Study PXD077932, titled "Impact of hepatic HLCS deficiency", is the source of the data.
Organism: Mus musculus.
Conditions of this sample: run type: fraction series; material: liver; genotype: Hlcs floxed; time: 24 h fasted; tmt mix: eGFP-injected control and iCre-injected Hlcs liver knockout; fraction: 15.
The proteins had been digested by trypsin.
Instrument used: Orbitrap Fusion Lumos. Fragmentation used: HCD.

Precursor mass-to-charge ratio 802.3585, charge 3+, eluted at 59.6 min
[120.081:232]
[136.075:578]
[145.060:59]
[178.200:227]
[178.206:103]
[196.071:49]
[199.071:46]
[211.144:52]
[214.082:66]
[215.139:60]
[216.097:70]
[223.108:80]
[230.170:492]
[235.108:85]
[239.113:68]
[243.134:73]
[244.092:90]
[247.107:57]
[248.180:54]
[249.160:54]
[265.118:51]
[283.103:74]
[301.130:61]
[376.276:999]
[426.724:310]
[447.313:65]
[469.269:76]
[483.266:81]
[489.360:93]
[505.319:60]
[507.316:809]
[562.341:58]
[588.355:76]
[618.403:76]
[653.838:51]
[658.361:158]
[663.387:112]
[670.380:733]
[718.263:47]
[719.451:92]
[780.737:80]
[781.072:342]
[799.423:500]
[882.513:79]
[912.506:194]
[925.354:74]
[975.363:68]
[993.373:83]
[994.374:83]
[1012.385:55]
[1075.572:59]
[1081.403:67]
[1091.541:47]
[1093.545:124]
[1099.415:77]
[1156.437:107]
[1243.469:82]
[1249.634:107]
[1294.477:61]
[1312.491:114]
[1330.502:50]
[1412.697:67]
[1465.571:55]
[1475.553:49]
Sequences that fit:
1. GSSSFEC[Carbamidomethyl]THYSSYLEYMK[TMT6plex] | 0.99
Molecular formula: C103[13C]4H154N23[15N]O35S2; Theoretical neutral mass: 2404.0554 Da; Precursor mass error: -0.7 ppm; Share of listed intensity explained: 63%; Bonds covered: 10 of 17; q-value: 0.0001; From protein: Catechol O-methyltransferase (Comt, O88587); Protein positions: 228-245; Neutral mass: 2404.054 Da; Residues the ladder does not order: G1-S2, S3-H9
Peak assignments:
  120.081 imm F
  136.075 imm Y
  145.060 b_2
  214.082 b_3-H2O
  215.139 LE-CO internal
  230.170 intact tag
  235.108 SF internal
  239.113 TH internal
  243.134 LE internal
  301.130 HY internal
  376.276 y_1
  507.316 y_2
  670.380 y_3
  799.423 y_4
  912.506 y_5
  975.363 b_9-H2O
  993.373 b_9
  994.374 b_9 13C
  1075.572 y_6
  1156.437 b_10
  1243.469 b_11
  1249.634 y_8
  1312.491 b_12-H2O
  1330.502 b_12
  1412.697 y_9
  1475.553 b_13-H2O